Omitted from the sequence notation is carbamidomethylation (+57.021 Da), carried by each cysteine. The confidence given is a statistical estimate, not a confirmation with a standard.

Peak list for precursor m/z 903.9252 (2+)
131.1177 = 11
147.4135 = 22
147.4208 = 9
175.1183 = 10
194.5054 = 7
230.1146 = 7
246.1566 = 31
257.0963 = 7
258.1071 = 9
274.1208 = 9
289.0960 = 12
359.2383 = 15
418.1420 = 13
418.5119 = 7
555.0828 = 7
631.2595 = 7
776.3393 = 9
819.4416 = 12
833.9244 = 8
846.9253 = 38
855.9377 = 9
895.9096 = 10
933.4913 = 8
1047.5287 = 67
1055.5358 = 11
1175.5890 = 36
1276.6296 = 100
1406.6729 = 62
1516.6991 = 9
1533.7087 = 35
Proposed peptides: {"LCQETQNNSEMLIAR": 0.99}
Molecular formula: C72H123N23O27S2; Calculated monoisotopic mass: 1805.8400 Da; Precursor error: -2.3 ppm; Share of listed intensity explained: 62%; Bonds covered: 9 of 14; From protein: Uncharacterized protein LOC113494787 (LOC113494787, A0A7E5VL76); Residues: 275-289; Organism: Trichoplusia ni; Precursor neutral mass: 1805.836 Da
Peak identities: y1 at 175.12; y2 at 246.16; y3 at 359.24; y7 at 819.44; y8 at 933.49; y9 at 1047.53; y10 at 1175.59; y11 at 1276.63; y13 at 1533.71; b2 at 274.12; y13-NH3 at 1516.70; int. TQ at 230.11; int. QE at 258.11; int. CQ at 289.10; int. CQE at 418.14

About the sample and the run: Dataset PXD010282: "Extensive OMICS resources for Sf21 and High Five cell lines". Organisms in this study: Spodoptera frugiperda and Trichoplusia ni. The sample: strain: High Five; material: cells; extract: tryptic peptides, high pH reversed-phase prefractionated; method: MaxQuant Andromeda peak list, HCD FTMS. The digest was prepared with trypsin. Multiply charged fragments may be listed at their singly charged m/z, since the data were charge-deconvoluted.